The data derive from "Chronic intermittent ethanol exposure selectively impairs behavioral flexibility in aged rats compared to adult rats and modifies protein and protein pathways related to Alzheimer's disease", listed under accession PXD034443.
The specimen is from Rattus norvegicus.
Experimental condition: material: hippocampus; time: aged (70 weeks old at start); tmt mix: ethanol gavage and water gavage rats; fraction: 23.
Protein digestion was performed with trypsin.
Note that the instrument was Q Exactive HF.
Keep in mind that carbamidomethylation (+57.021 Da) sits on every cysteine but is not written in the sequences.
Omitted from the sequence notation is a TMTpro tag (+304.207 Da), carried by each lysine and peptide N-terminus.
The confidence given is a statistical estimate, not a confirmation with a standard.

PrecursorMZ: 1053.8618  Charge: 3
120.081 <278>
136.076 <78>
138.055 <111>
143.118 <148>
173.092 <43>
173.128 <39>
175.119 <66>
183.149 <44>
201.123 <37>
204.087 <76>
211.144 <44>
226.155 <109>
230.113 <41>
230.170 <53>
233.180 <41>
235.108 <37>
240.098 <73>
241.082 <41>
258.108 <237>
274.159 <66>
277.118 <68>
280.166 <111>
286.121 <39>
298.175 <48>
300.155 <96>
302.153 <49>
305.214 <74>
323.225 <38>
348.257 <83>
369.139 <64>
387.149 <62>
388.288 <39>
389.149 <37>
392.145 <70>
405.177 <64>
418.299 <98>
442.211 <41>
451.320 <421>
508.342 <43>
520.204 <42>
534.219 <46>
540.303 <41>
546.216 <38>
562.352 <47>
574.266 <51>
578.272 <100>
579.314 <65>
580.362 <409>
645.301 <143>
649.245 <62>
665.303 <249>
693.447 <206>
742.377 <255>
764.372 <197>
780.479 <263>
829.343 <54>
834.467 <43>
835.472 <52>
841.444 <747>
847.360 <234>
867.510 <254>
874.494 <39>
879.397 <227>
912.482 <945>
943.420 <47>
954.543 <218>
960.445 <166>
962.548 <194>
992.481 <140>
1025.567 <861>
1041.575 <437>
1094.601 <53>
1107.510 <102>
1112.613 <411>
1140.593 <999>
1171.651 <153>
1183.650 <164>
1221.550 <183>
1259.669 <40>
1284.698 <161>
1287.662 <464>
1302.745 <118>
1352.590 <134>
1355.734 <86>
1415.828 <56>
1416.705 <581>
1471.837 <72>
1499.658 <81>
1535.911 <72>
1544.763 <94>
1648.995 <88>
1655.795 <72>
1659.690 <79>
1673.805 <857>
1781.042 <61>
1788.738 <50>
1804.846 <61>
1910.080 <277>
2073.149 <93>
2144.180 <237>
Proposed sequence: not identified